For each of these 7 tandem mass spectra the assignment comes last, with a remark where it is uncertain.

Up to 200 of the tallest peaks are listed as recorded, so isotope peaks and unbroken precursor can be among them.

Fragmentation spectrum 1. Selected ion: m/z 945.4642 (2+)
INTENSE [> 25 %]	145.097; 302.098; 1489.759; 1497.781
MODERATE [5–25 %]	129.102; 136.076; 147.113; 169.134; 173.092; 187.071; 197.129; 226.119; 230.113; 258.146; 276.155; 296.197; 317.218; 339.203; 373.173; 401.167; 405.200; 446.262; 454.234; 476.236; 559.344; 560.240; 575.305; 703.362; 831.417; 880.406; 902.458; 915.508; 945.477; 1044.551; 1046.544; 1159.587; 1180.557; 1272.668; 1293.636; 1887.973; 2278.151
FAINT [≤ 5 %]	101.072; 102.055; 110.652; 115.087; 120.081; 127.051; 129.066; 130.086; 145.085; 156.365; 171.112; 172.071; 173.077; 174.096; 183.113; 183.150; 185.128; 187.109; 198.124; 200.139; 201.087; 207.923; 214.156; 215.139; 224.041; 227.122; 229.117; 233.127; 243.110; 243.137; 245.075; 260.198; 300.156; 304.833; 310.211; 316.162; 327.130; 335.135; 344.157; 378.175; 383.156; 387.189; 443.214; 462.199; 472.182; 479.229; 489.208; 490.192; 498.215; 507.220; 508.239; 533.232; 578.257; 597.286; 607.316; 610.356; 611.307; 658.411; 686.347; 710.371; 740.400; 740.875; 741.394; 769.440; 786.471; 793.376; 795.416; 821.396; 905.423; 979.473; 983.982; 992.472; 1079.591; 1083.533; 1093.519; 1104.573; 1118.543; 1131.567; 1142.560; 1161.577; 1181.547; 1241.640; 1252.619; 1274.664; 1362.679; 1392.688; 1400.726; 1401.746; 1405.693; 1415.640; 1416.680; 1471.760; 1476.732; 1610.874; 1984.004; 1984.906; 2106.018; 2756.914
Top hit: DADVPVISNVSADVMTEK, almost certain
Chemical formula: C79H132N20O31S | Species: Bacillus subtilis | Neutral mass: 1888.914 Da | Order not shown by the fragments: D1-A2, A12-D13, M15-T16
Fragment ions: 102.055 = Imm-E, 129.102 = y1-H2O, 130.086 = y1-NH3, 147.113 = y1, 187.071 = b2, 258.146 = y2-H2O, 276.155 = y2, 296.197 = internal VPV, 302.098 = b3, 310.211 = internal PVI, 373.173 = a4, 383.156 = b4-H2O, 401.167 = b4, 498.215 = b5, 508.239 = y4, 597.286 = b6, 607.316 = y5, 610.356 = internal PVISNV, 710.371 = b7, 793.376 = y7, 880.406 = y8, 979.473 = y9, 1093.519 = y10, 1180.557 = y11, 1293.636 = y12, 1392.688 = y13, 1471.760 = y14-H2O, 1489.759 = y14

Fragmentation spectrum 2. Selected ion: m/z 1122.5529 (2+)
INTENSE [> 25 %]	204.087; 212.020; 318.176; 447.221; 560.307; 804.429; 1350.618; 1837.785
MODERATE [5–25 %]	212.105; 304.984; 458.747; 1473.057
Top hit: LLGGGGPNIDC[+71.0371]DASVLMLENGK, about even
Neutral mass: 2243.091 Da
Fragment ions: 212.105 = internal PN, 318.176 = y3, 447.221 = y4, 560.307 = y5, 804.429 = y7, 1350.618 = y12

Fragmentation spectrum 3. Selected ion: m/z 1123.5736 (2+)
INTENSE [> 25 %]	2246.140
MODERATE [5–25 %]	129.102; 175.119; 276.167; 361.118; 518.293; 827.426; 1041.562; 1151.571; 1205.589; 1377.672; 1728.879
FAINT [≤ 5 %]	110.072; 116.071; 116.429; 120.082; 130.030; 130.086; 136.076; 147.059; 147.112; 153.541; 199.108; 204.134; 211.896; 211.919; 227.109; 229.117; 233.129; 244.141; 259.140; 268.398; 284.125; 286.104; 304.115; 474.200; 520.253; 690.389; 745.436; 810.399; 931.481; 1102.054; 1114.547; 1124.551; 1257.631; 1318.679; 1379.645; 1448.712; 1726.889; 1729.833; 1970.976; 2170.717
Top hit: SRFEWGLITDITPPDLETR, almost certain
Chemical formula: C101H156N26O32 | Species: Bacillus subtilis | Neutral mass: 2245.133 Da | Order not shown by the fragments: S1-R2, F3-E4, W5-I8, T9-D10, P13-D15, L16-E17
Fragment ions: 120.082 = Imm-F, 175.119 = y1, 244.141 = b2, 259.140 = y2-NH3, 276.167 = y2, 518.293 = y4, 520.253 = b4, 810.399 = y7-NH3, 827.426 = y7, 1041.562 = y9, 1205.589 = b10, 1257.631 = y11, 1318.679 = b11, 1726.889 = y15, 1728.879 = b15, 1970.976 = b17, 2246.140 = parent

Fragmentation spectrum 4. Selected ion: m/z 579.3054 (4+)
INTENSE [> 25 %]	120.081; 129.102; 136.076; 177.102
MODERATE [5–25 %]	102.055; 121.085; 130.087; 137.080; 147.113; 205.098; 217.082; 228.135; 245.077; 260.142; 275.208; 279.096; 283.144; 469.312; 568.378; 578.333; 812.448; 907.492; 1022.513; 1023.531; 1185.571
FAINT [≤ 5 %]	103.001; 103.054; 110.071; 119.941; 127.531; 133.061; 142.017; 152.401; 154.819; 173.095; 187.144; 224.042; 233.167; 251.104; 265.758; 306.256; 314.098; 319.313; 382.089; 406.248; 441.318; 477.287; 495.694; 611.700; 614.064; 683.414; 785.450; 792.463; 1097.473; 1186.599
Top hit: KLNLVDELGFYDDTITAMKK, almost certain
Chemical formula: C104H168N24O33S | Species: Bacillus subtilis | Neutral mass: 2313.192 Da | Order not shown by the fragments: K1-L4, L8-F10, T14-T16
Fragment ions: 102.055 = Imm-E, 120.081 = Imm-F, 121.085 = Imm-F isotope, 129.102 = y1-H2O, 130.087 = y1-NH3, 136.076 = Imm-Y, 137.080 = Imm-Y isotope, 147.113 = y1, 177.102 = internal GF-CO, 205.098 = internal GF, 217.082 = internal DT, 228.135 = internal LN, 245.077 = internal DE, 251.104 = internal YD-CO, 260.142 = internal MK, 275.208 = y2, 279.096 = internal YD, 406.248 = y3, 441.318 = a4, 469.312 = b4, 477.287 = y4, 568.378 = b5, 683.414 = b6, 792.463 = y7, 812.448 = b7, 907.492 = y8, 1022.513 = y9, 1185.571 = y10

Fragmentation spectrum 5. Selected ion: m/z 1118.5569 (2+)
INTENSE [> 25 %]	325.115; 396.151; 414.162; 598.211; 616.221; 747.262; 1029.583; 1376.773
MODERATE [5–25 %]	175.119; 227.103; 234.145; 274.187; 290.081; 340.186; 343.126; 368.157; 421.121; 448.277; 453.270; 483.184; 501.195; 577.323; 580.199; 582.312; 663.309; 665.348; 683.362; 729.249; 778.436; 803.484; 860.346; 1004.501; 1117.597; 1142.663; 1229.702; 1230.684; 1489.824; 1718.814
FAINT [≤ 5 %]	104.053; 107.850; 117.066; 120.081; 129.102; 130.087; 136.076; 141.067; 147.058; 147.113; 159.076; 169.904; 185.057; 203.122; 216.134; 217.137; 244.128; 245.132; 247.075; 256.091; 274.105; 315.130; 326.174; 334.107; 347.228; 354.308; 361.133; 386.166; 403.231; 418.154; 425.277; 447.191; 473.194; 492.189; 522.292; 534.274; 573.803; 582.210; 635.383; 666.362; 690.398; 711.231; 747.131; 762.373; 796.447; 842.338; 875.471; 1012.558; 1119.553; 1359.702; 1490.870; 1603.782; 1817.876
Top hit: [Gln->pyro-Glu]-QSGSASDMIFSIPELIETLSK, almost certain
Chemical formula: C98H158N22O35S | Species: Bacillus subtilis | Neutral mass: 2235.099 Da | Order not shown by the fragments: Q1-G3, P13-E14
Fragment ions: 104.053 = Imm-M, 120.081 = Imm-F, 129.102 = y1-H2O, 130.087 = y1-NH3, 141.067 = internal SA-H2O, 147.113 = y1, 159.076 = internal SA, 216.134 = y2-H2O, 217.137 = internal MI-CO, 227.103 = internal PE, 234.145 = y2, 245.132 = internal MI, 247.075 = internal DM, 256.091 = b3, 274.105 = internal ASD, 315.130 = a4, 325.115 = b4-H2O, 334.107 = internal SDM, 340.186 = internal IPE, 343.126 = b4, 347.228 = y3, 361.133 = internal SASD, 386.166 = a5, 396.151 = b5-H2O, 414.162 = b5, 447.191 = internal SDMI, 448.277 = y4, 453.270 = internal IPEL, 483.184 = b6-H2O, 501.195 = b6, 577.323 = y5, 582.312 = internal PELIE, 598.211 = b7-H2O, 616.221 = b7, 683.362 = internal PELIET, 690.398 = y6, 729.249 = b8-H2O, 747.262 = b8, 803.484 = y7, 842.338 = b9-H2O, 860.346 = b9, 1012.558 = y9-NH3, 1029.583 = y9, 1142.663 = y10, 1229.702 = y11, 1376.773 = y12

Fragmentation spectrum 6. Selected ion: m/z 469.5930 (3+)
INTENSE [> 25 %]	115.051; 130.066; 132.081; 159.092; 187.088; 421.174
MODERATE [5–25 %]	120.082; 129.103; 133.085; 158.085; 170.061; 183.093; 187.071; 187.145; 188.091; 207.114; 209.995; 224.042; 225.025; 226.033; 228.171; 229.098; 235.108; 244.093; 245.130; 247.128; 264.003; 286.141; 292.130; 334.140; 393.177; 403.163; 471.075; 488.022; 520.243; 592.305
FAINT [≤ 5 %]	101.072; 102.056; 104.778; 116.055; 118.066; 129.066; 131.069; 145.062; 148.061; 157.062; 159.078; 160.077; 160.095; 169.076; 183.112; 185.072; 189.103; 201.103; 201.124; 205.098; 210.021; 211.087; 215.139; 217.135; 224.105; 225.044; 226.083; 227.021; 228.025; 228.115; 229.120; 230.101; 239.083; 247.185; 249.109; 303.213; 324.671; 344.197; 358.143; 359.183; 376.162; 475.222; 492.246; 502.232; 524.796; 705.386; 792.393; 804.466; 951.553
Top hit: TLGSPFVLSSDRK, highly likely
Chemical formula: C62H103N17O20 | Species: Bacillus subtilis | Neutral mass: 1405.757 Da | Order not shown by the fragments: T1-L2, G3-S4, P5-F6, S9-D11, R12-K13
Fragment ions: 120.082 = Imm-F, 129.103 = y1-H2O, 187.145 = a2, 215.139 = b2, 303.213 = y2, 344.197 = y6-H2O++, 524.796 = y9++, 592.305 = y5, 705.386 = y6, 804.466 = y7

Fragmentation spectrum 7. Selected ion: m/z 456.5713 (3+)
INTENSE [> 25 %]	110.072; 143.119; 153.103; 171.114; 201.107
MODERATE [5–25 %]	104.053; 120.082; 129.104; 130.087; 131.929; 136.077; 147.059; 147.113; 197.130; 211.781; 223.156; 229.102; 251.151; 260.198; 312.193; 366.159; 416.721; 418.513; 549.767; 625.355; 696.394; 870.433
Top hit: GIVPMC[+71.0371]APMHIK, highly likely
Species: Bacillus subtilis | Neutral mass: 1366.692 Da
Fragment ions: 104.053 = Imm-M, 110.072 = Imm-H, 129.104 = y1-H2O, 130.087 = y1-NH3, 143.119 = a2, 147.113 = y1, 153.103 = b2-H2O, 171.114 = b2, 197.130 = internal VP, 201.107 = internal PM-CO, 223.156 = internal HI-CO, 229.102 = internal PM, 251.151 = internal HI, 260.198 = y2, 366.159 = internal PMH, 549.767 = y9++, 625.355 = y5, 696.394 = y6, 870.433 = y7

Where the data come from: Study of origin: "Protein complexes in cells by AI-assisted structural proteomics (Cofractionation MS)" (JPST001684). The sample analysed here came from Bacillus subtilis subsp. subtilis str. 168. The study maps protein–protein interactions in Bacillus subtilis by combining in-cell crosslinking MS, co-fractionation MS and AlphaFold-Multimer structure prediction. In this co-fractionation dataset, lysates of cells crosslinked in vivo with DSSO and of untreated cells (three replicates each) were separated by size exclusion chromatography and fractions analysed by label-free LC-MS/MS to compare co-elution profiles. Digestion was done with trypsin. Instrument | Q Exactive.